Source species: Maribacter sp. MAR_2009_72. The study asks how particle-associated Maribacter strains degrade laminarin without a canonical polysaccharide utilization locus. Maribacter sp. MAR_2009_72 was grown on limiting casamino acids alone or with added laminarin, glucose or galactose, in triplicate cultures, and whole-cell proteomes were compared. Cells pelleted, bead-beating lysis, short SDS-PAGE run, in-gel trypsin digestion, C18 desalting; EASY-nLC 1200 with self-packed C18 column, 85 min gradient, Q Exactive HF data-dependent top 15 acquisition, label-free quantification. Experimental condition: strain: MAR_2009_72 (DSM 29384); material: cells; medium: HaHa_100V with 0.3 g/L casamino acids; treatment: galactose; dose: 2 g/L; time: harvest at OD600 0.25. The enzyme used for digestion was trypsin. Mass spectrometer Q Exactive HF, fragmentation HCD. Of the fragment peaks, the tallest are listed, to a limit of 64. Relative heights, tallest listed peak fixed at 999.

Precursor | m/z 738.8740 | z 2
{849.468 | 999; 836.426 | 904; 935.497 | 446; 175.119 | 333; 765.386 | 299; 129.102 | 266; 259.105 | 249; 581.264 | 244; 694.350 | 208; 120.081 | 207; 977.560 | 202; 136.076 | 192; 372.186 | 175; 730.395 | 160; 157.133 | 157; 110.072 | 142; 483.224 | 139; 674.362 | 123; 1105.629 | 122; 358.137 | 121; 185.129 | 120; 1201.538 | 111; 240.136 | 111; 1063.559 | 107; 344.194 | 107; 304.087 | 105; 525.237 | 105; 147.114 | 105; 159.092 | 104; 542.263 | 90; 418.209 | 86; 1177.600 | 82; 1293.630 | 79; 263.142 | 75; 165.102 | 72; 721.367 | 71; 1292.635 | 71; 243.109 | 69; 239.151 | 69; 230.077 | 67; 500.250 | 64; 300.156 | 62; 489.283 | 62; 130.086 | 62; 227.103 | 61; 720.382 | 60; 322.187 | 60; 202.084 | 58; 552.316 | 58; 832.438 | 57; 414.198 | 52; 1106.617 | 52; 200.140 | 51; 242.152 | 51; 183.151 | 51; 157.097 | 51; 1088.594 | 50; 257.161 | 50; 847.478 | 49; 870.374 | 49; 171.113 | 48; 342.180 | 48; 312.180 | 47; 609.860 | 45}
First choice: ALDNQVAALYNER
Match probability: 99%
Runners-up: none in contention
Formula: C63H101N19O22; Mass error: -2.3 ppm; Matched intensity: 47%; Backbone bonds with an ion: 10 of 12; Neutral mass: 1475.733 Da; Order taken from the database: A1-L2, N11-E12
Peak identities: 175.119 -> y(1), 418.209 -> y(3), 581.264 -> y(4), 694.350 -> y(5), 765.386 -> y(6), 836.426 -> y(7), 935.497 -> y(8), 1063.559 -> y(9), 1177.600 -> y(10), 1292.635 -> y(11), 185.129 -> b(2), 300.156 -> b(3), 414.198 -> b(4), 542.263 -> b(5), 525.237 -> b(5)-NH3, 157.133 -> a(2), 171.113 -> VA internal, 202.084 -> DN-CO internal, 230.077 -> DN internal, 242.152 -> VAA internal, 243.109 -> NQ internal, 342.180 -> NQV internal, 358.137 -> DNQ internal, 136.076 -> imm Y, 1293.630 -> y(11) isotope